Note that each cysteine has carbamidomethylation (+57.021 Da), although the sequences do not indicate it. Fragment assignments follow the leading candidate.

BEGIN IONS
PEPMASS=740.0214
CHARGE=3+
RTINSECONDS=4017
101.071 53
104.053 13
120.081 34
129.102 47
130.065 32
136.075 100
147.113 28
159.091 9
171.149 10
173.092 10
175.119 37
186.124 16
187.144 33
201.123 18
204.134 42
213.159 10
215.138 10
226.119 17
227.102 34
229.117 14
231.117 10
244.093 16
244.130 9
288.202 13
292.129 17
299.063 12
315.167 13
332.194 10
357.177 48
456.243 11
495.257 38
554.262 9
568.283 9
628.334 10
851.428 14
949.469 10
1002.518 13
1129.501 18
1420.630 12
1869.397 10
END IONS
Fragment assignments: 101.071 = immonium Q | 104.053 = immonium M | 129.102 = y1-18 | 136.075 = immonium Y | 147.113 = y1 | 173.092 = internal AT | 186.124 = y2-18 | 201.123 = a2 | 204.134 = y2 | 226.119 = internal ATA-18 | 229.117 = b2 | 244.093 = internal DQ | 244.130 = internal ATA | 292.129 = internal YQ | 315.167 = y3-17 | 332.194 = y3 | 357.177 = b3 | 456.243 = b4 | 495.257 = y4 | 628.334 = b6 | 851.428 = y7 | 1129.501 = y9 | 1420.630 = y11
Best match: LDQVATAVYQMM(ox)DQLYQGK
Chance of being right: 55%
Also possible: LDQVATAVYQM(ox)MDQLYQGK (40%)
From protein: Izumo sperm-egg fusion protein 4 (IZUMO4, Q1ZYL8) | Taxon: Homo sapiens | Neutral mass: 2217.042 Da

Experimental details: Sample: Homo sapiens. Recorded for this sample: material: ejaculated spermatozoa. Proteolytic enzyme: trypsin. Tandem mass spectra were obtained by HCD.